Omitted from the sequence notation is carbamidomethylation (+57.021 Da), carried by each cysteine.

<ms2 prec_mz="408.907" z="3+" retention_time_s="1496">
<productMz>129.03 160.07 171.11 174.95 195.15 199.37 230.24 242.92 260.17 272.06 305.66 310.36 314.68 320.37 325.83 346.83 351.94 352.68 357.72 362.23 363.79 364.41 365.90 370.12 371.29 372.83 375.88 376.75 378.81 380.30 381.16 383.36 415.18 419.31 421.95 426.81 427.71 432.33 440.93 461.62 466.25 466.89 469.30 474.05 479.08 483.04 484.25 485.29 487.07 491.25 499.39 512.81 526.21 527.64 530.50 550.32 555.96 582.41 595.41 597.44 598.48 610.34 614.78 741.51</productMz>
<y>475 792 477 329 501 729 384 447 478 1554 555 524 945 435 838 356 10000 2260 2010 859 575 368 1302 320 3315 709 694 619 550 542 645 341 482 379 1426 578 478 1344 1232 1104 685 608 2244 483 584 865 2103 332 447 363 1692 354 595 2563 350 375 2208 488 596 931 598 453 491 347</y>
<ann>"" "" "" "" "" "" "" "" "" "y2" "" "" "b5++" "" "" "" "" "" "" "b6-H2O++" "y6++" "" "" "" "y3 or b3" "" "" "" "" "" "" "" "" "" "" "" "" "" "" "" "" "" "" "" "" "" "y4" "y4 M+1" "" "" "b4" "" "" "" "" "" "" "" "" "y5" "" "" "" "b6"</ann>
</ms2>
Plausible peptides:
1. [+27.9949]-RGEKELLVPR | likely, 80%
2. something unlisted | unlikely, 20%

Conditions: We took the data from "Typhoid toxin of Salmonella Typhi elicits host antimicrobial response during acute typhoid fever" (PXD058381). The sample derives from Homo sapiens. Conditions of this sample: material: blood plasma, immunodepleted of 14 abundant proteins. Enzymatic digestion was performed using trypsin. Instrument = LTQ Orbitrap Elite; fragmentation = CID. Fragments were measured at unit resolution, so match them within 0.5 m/z.